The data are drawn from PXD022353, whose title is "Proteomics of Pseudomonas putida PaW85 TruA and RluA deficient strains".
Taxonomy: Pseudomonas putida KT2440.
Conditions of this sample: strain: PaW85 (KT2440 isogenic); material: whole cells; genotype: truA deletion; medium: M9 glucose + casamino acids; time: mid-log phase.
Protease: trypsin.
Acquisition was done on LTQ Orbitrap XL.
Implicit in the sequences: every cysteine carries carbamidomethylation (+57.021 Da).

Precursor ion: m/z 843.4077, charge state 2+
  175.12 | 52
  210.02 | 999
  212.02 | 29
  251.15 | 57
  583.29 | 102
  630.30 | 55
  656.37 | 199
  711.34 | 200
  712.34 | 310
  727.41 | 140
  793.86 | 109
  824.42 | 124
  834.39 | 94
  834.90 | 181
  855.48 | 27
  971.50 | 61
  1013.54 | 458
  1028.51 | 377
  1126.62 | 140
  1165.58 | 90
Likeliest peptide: VYGNSHGFIGGYASTR
Chance of being right: 99%
Theoretical neutral mass: 1684.7958 Da | Precursor error: +3.0 ppm | Bonds covered: 8 of 15
Explained peaks:
  175.12 | 52 "y1"
  210.02 | 999 "?"
  212.02 | 29 "?"
  251.15 | 57 "?"
  583.29 | 102 "y11 2+"
  630.30 | 55 "?"
  656.37 | 199 "?"
  711.34 | 200 "y7"
  712.34 | 310 "y14 2+"
  727.41 | 140 "?"
  793.86 | 109 "y15 2+"
  824.42 | 124 "y8"
  834.39 | 94 "parent-H2O 2+"
  834.90 | 181 "parent-H2O 2+ isotope"
  855.48 | 27 "?"
  971.50 | 61 "y9"
  1013.54 | 458 "?"
  1028.51 | 377 "y10"
  1126.62 | 140 "?"
  1165.58 | 90 "y11"